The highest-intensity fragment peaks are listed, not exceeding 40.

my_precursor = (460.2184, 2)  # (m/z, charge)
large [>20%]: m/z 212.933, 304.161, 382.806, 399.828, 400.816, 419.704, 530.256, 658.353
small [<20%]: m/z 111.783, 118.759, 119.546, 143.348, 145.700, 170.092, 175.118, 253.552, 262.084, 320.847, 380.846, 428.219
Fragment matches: 175.118 -> y1+ +R | 304.161 -> y2+ +E | 530.256 -> y4+ +PE | 658.353 -> y5+ +K | 262.084 -> b2+ +NM[Oxidation] | 428.219 -> prec-CH4SO++
Likeliest peptide: NM[Oxidation]KPEER, 98%
Modifications: oxidation on M2
Formula: C36H62N12O14S
Mass error: -0.7 ppm
Share of listed intensity explained: 41%
Bonds covered: 4 of 6
Order taken from the database: N1-M2, P4-E5

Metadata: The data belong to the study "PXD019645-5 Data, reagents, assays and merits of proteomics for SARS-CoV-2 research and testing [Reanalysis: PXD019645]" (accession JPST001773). Protease used: trypsin. Instrument of acquisition: Orbitrap Fusion Lumos.